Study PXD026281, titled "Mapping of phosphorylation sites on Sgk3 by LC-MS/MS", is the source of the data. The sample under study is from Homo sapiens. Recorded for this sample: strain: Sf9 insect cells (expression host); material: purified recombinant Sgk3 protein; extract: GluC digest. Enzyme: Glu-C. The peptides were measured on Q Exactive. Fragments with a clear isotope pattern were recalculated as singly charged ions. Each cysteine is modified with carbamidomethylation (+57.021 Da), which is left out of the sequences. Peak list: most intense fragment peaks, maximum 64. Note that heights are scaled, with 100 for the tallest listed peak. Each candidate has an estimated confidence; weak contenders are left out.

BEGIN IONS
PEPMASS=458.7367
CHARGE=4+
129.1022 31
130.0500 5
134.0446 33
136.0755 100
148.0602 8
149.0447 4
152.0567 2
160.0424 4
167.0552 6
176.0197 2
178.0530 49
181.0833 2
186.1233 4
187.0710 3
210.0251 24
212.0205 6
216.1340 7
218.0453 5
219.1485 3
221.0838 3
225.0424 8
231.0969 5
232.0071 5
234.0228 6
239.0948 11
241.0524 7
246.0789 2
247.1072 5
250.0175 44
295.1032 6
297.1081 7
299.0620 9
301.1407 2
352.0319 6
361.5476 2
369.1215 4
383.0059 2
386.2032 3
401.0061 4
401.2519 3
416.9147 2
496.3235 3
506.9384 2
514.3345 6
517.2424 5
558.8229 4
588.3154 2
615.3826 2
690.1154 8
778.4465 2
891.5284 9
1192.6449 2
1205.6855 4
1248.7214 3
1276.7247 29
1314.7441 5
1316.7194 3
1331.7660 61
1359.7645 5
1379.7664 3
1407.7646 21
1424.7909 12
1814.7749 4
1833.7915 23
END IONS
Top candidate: SKGKITYLKGEAMQYD, probability 99%
Modifications: none | Elemental formula: C81H130N20O26S | Theoretical neutral mass: 1830.9186 Da | Explained intensity: 35% | Backbone bonds with an ion: 11 of 15 | Taxon: Staphylococcus aureus | Peptide ends: one end was not made by the enzyme | Residues the ladder does not order: S1-K2, G3-K4, K9-E11
Peak annotations:
| m/z | ion |
|---|---|
| 134.0446 | y(1) |
| 136.0755 | Y immonium |
| 216.1340 | b(2) |
| 297.1081 | y(2) |
| 386.2032 | KGEA internal |
| 401.2519 | b(4) |
| 496.3235 | b(5)-H2O |
| 514.3345 | b(5) |
| 615.3826 | b(6) |
| 778.4465 | b(7) |
| 891.5284 | b(8) |
| 1205.6855 | b(11) |
| 1248.7214 | a(12) |
| 1276.7247 | b(12) |
| 1379.7664 | a(13) |
| 1407.7646 | b(13) |